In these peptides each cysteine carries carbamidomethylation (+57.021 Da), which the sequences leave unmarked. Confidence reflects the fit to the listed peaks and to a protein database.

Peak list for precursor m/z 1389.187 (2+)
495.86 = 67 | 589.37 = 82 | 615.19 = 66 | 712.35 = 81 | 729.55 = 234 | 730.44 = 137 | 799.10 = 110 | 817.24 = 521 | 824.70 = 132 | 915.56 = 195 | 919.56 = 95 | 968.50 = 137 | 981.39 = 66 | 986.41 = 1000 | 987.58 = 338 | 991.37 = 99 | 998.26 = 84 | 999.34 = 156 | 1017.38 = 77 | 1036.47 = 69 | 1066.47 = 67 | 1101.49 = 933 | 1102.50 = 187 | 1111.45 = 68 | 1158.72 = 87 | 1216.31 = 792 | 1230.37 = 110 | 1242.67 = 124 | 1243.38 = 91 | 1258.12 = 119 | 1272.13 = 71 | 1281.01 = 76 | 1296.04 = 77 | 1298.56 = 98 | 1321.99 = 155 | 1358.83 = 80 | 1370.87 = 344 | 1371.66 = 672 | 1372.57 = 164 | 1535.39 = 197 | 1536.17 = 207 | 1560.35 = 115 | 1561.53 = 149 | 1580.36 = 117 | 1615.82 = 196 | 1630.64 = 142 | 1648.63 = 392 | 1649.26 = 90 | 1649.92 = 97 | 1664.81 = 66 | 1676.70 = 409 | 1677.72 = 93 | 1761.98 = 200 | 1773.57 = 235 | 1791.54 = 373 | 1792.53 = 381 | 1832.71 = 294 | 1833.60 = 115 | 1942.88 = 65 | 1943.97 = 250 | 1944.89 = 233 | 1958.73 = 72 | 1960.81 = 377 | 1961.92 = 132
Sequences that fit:
  AKTGGTVSDQALLFGDDDAGEGPSSLIR [highly likely, 90%]
Calculated mass: 2776.3515 Da
Backbone bonds with an ion: 10 of 27
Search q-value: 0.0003
Taxon: Homo sapiens
Order not shown by the fragments: A1-V7, S8-D9, F14-D16, G20-R28
Labelled peaks:
495.86 = 67 "n/a" | 589.37 = 82 "n/a" | 615.19 = 66 "b7" | 712.35 = 81 "y7-NH3" | 729.55 = 234 "n/a" | 730.44 = 137 "n/a" | 799.10 = 110 "b9-H2O" | 817.24 = 521 "b9" | 824.70 = 132 "y16++" | 915.56 = 195 "y9" | 919.56 = 95 "n/a" | 968.50 = 137 "y10-H2O" | 981.39 = 66 "y19++" | 986.41 = 1000 "y10" | 987.58 = 338 "y10 M+1" | 991.37 = 99 "n/a" | 998.26 = 84 "b11-H2O" | 999.34 = 156 "b11-NH3" | 1017.38 = 77 "n/a" | 1036.47 = 69 "n/a" | 1066.47 = 67 "n/a" | 1101.49 = 933 "y11" | 1102.50 = 187 "y11 M+1" | 1111.45 = 68 "b12-H2O" | 1158.72 = 87 "n/a" | 1216.31 = 792 "y12" | 1230.37 = 110 "n/a" | 1242.67 = 124 "b13" | 1243.38 = 91 "n/a" | 1258.12 = 119 "n/a" | 1272.13 = 71 "n/a" | 1281.01 = 76 "n/a" | 1296.04 = 77 "n/a" | 1298.56 = 98 "n/a" | 1321.99 = 155 "n/a" | 1358.83 = 80 "n/a" | 1370.87 = 344 "n/a" | 1371.66 = 672 "b14-H2O" | 1372.57 = 164 "n/a" | 1535.39 = 197 "y15" | 1536.17 = 207 "n/a" | 1560.35 = 115 "n/a" | 1561.53 = 149 "b16" | 1580.36 = 117 "n/a" | 1615.82 = 196 "n/a" | 1630.64 = 142 "y16-H2O" | 1648.63 = 392 "y16" | 1649.26 = 90 "n/a" | 1649.92 = 97 "n/a" | 1664.81 = 66 "n/a" | 1676.70 = 409 "b17" | 1677.72 = 93 "b17 M+1" | 1761.98 = 200 "y17" | 1773.57 = 235 "b18-H2O" | 1791.54 = 373 "b18" | 1792.53 = 381 "b18 M+1" | 1832.71 = 294 "y18" | 1833.60 = 115 "y18 M+1" | 1942.88 = 65 "y19-H2O" | 1943.97 = 250 "n/a" | 1944.89 = 233 "n/a" | 1958.73 = 72 "n/a" | 1960.81 = 377 "y19" | 1961.92 = 132 "y19 M+1"

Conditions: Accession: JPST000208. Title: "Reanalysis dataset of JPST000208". Species: Homo sapiens. Sample conditions: material: cultured cells; health: colorectal cancer; mixed cell lines: SW480 (non-metastatic) and SW620 (metastatic). Proteins were subjected to digestion with trypsin. Spectra were acquired on LTQ Orbitrap Velos. Expect fragment mass errors of up to 0.5 m/z.